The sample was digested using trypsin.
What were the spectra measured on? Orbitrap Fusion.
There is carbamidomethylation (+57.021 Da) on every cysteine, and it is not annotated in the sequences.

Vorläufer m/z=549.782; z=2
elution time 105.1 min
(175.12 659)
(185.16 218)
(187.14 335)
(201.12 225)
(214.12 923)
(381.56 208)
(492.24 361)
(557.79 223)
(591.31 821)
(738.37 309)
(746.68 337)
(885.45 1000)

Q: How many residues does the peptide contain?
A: Its length is 9 residues.

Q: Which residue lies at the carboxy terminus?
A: Arginine, i.e. R.

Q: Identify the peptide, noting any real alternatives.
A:
1. VNFFVETSR, very high

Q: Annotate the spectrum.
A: 175.12 -> y1 | 214.12 -> b2 | 492.24 -> y4 | 591.31 -> y5 | 738.37 -> y6 | 885.45 -> y7

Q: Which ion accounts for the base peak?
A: The ion at m/z 885.45 is y7, corresponding to the last 7 residues (FFVETSR), charge 1+.

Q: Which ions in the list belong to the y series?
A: y1, y4, y5, y6 and y7.